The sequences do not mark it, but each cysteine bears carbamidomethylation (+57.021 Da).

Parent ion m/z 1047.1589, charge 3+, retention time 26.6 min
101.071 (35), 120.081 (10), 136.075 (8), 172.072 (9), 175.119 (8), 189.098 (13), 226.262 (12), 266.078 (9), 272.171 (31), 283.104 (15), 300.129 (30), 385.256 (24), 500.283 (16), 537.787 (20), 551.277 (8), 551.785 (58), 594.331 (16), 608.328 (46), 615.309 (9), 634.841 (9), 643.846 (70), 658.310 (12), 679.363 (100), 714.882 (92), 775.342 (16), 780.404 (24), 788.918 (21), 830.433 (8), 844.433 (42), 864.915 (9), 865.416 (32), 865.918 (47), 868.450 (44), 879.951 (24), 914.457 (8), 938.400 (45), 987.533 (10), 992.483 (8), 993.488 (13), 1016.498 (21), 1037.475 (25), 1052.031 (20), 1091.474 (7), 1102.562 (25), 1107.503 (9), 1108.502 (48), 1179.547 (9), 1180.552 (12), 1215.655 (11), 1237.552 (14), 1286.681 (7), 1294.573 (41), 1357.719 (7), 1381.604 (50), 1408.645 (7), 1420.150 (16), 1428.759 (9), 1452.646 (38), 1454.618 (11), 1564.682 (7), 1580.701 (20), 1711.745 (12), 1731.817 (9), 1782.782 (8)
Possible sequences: {"EDTVGRPLPHLAAAMQASGEAVYCDDIPR": "90%"}
Modifications: only the fixed ones
Intensity explained: 73%
Cleavages seen: 21 of 28
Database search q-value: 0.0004
Precursor neutral mass: 3138.455 Da
Order not fixed by the main ion series: E1-R6, P7-L8, P9-H10
Explained peaks: b13^2 at 679.363 | b14^2 at 714.882 | b12^2 at 643.846 | b10^2 at 551.785 | y12 at 1381.604 | y9 at 1108.502 | b11^2 at 608.328 | y7 at 938.400 | b8 at 868.450 | b16^2 at 844.433 | y11 at 1294.573 | y13 at 1452.646 | Q immonium at 101.071 | y2 at 272.171 | y8 at 1037.475 | b10 at 1102.562 | y3 at 385.256 | b15^2 at 780.404 | b17^2 at 879.951 | b20^2 at 1016.498 | y14 at 1580.701 | y6 at 775.342 | y4 at 500.283 | y10 at 1237.552 | b6 at 658.310 | y15 at 1711.745 | b11 at 1215.655 | b14 at 1428.759 | y5 at 615.309 | b12-H2O^2 at 634.841 | y1 at 175.119 | y16 at 1782.782 | Y immonium at 136.075 | b18-H2O^2 at 914.457 | b13 at 1357.719 | y9-NH3 at 1091.474 | b12 at 1286.681

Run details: The proteins were cleaved with trypsin. Instrument: Orbitrap Exploris 480.